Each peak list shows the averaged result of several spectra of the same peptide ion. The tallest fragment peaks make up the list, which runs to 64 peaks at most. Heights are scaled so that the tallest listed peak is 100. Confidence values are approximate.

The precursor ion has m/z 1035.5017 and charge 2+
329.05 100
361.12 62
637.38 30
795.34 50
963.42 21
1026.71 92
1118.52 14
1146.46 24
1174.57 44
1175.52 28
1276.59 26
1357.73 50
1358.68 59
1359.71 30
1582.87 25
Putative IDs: {"ILQHEC(cam)DHLEGTLYVDK": 0.90}
Molecular formula: C90H140N24O30S
Share of listed intensity explained: 53%
Residues the ladder does not order: I1-D7, H8-L9, G11-T12, L13-Y14, V15-K17
Fragment ions: 361.12 -> y3 | 637.38 -> y5 | 795.34 -> y7 | 1026.71 -> precursor-H2O²⁺ | 1118.52 -> a9 | 1146.46 -> b9 | 1174.57 -> y10 | 1175.52 -> y10+i

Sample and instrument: Species: Zea mays. The spectra were recorded with HCD fragmentation. Fragment tolerance: 0.5 m/z.